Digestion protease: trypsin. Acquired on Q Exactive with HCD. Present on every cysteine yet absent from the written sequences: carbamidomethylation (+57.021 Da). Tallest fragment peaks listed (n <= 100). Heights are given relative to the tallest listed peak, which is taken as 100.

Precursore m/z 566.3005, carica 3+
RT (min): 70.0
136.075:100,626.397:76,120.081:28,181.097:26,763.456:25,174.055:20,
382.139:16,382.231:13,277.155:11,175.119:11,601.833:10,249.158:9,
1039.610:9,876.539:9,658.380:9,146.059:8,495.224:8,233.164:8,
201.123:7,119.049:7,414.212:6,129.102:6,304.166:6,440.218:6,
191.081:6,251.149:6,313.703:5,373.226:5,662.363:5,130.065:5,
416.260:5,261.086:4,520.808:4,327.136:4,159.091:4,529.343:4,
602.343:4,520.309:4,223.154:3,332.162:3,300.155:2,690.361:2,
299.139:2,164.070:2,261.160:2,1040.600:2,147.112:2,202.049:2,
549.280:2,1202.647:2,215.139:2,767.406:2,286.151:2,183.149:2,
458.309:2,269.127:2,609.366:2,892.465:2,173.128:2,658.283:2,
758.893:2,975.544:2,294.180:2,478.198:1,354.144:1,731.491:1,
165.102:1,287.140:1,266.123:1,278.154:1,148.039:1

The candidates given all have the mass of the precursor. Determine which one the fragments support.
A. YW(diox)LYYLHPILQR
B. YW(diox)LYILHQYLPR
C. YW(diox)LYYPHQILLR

Option: A; peptide: YW(diox)LYYLHPILQR.

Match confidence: fairly confident, 90%
What each peak is:
136.075 imm Y
159.091 imm W
175.119 y1
223.154 internal-LH-CO
249.158 internal-LY-CO
251.149 internal-LH
277.155 internal-LY
286.151 y2-NH3
304.166 internal-W(diox)L-CO
313.703 y5 2+
332.162 internal-W(diox)L
354.144 a2
382.139 b2
382.231 y6 2+
414.212 internal-YLH
416.260 y3
440.218 internal-LYY
495.224 b3
520.309 y8 2+
520.808 y8 2+ iso1
529.343 y4
601.833 y9 2+
609.366 y5-NH3
626.397 y5
658.283 b4
658.380 y10 2+
758.893 y11-NH3 2+
763.456 y6
767.406 y11 2+
876.539 y7
1039.610 y8
1202.647 y9